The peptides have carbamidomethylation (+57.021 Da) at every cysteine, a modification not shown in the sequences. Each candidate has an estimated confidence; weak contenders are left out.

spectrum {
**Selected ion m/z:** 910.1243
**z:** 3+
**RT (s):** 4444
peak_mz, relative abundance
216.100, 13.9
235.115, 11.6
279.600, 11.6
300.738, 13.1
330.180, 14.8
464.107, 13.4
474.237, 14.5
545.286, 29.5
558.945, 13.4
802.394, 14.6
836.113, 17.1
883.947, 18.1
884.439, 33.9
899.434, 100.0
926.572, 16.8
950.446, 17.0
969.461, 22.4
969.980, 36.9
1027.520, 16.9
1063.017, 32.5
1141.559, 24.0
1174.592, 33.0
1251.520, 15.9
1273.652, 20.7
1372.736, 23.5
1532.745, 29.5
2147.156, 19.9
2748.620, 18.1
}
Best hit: LSFTGVSVGNPHCVVFKPAGEPWSR - 0.90
Calculated monoisotopic mass: 2727.3591 Da | Error: -3.0 ppm | Intensity explained: 50% | Cleavages seen: 10 of 24 | Order not fixed by the main ion series: L1-V8, G9-N10, P11-H12, A19-E21, P22-R25
Interpreted peaks: y4 545.286, y7 802.394, y8 899.434, y9 1027.520, y10 1174.592, y11 1273.652, y12 1372.736, y13 1532.745, y15(2+) 883.947, y17(2+) 969.461, b3-H2O 330.180

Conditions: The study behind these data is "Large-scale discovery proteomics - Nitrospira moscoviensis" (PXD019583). The biological material was derived from Nitrospira moscoviensis. Conditions of this sample: run type: fraction series; strain: M-1; genome: NZ_CP011801.1; material: cells; medium: NOB mineral salts medium with nitrite; setting: membrane bioreactor, steady state; extract: soluble protein fraction, high pH reversed-phase fractionated; fraction: high pH fraction 8. Peptides were generated by digestion with trypsin. Instrument for these spectra: Q Exactive.